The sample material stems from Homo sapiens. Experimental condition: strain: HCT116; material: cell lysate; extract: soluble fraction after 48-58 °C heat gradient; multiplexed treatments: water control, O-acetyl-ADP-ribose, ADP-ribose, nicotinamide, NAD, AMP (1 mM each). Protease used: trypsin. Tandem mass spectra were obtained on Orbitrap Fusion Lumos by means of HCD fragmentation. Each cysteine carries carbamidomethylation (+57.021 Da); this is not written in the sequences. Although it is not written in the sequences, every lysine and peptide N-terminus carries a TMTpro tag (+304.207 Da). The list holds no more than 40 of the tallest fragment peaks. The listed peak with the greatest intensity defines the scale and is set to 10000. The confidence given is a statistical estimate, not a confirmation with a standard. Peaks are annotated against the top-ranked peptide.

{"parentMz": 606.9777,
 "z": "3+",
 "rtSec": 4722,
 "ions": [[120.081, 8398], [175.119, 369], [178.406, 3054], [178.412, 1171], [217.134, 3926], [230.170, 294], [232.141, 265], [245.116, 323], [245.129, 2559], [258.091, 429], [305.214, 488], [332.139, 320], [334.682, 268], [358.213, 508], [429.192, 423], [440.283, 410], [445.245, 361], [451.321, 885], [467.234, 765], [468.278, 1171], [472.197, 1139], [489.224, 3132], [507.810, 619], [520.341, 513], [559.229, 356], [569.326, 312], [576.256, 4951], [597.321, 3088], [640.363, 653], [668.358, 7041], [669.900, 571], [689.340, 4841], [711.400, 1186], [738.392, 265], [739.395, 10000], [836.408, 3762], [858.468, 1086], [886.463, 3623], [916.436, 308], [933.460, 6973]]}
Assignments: 120.081 F immonium; 175.119 y1; 217.134 FP-28 internal; 232.141 y2; 245.116 y4^2; 245.129 FP internal; 258.091 PC internal; 305.214 cleaved tag; 358.213 PFL internal; 440.283 a1; 445.245 PFLS internal; 467.234 y8^2; 468.278 b1; 472.197 y4-17; 489.224 y4; 559.229 y5-17; 569.326 a2; 576.256 y5; 597.321 b2; 640.363 a3; 668.358 b3; 689.340 y6; 711.400 a4; 739.395 b4; 836.408 y7; 858.468 a5; 886.463 b5; 916.436 y8-17; 933.460 y8
Proposed sequence: YEAAFPFLSPCGR (prob. 0.99)
Mods: only the fixed ones
Precursor mass error: +1.0 ppm
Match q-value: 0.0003
Order not fixed by the main ion series: P10-C11